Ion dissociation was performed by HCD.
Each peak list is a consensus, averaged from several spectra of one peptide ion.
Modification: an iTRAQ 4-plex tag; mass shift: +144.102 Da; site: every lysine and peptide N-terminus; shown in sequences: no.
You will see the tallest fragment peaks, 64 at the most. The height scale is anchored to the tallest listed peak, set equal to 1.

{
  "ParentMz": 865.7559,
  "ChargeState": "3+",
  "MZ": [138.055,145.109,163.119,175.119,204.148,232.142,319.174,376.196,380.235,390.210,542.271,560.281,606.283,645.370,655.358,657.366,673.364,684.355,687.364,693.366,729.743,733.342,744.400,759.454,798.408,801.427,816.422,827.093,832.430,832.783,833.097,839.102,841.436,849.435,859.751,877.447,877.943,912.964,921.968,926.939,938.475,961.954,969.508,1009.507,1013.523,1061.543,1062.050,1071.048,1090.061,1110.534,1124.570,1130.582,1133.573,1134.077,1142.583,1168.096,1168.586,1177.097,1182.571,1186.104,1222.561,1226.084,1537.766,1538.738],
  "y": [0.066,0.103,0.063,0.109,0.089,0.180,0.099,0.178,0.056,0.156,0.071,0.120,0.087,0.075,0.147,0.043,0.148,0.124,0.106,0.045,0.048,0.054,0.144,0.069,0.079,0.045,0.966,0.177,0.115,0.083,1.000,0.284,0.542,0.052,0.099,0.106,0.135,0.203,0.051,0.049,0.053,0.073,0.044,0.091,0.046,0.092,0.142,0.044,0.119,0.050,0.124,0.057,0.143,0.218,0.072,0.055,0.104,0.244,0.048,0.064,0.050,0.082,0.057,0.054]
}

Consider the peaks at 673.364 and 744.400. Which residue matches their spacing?
The gap equals 71.036 and corresponds to alanine (A), which has a residue mass of 71.037.

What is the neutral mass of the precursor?
By the relation M = (m/z − 1.00728) × 3, M is 2594.246 Da.

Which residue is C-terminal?
That is arginine (R).

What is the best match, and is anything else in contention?
1. SSGPSLAGTVESRPQT[+79.9663]PLSEASGR | near certain, 98%

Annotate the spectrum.
175.119  y_1
390.210  y_4
606.283  y_6
816.422  y_8
1222.561  y_11
733.342  y_13^2
961.954  y_18^2
1110.534  y_21^2
232.142  b_1
319.174  b_2
376.196  b_3
560.281  b_5
673.364  b_6
744.400  b_7
801.427  b_8
1130.582  b_11
687.364  b_13^2
1182.571  b_22^2
798.408  y_8-18
1124.570  y_11-98
684.355  y_13-98^2
877.447  y_17-98^2
912.964  y_18-98^2
969.508  y_19-98^2
1061.543  y_21-98^2
542.271  b_5-18
655.358  b_6-18
841.436  b_16-98^2
1090.061  b_21-98^2
1133.573  b_22-98^2
204.148  a_1
645.370  a_6
833.097  p-98^3
859.751  p-18^3
145.109  whole tag
877.943  y_17-98^2+i
1062.050  y_21-98^2+i
1134.077  b_22-98^2+i

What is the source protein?
Striated muscle-specific serine/threonine-protein kinase (Speg, Q62407), residues 364 to 387.